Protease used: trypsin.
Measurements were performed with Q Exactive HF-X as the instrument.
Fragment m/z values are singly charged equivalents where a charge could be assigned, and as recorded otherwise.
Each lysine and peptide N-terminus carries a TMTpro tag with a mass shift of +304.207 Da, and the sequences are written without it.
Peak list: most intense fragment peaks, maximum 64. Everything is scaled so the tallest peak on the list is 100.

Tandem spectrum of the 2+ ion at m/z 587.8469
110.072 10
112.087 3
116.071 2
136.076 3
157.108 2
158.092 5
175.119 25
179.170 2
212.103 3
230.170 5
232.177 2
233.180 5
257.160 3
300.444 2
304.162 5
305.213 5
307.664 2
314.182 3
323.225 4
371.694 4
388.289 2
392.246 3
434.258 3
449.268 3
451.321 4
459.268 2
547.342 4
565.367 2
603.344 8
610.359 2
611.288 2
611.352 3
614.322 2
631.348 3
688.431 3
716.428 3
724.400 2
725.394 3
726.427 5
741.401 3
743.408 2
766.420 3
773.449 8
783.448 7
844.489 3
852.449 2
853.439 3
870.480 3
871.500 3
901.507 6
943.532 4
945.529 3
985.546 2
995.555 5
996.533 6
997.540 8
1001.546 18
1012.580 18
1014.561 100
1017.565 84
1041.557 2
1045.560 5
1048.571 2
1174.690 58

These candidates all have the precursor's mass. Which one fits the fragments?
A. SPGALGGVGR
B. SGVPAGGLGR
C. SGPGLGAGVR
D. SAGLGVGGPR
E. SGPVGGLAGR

C

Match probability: 0.99
What each peak is:
175.119 y1
459.268 y5
726.427 y8
783.448 y9
392.246 b1
449.268 b2
603.344 b4
716.428 b5
773.449 b6
844.489 b7
901.507 b8
157.108 y1-H2O
158.092 y1-NH3
257.160 y2-NH3
314.182 y3-NH3
766.420 y9-NH3
688.431 a5
1174.690 precursor
112.087 R-NH3 immonium
305.213 intact tag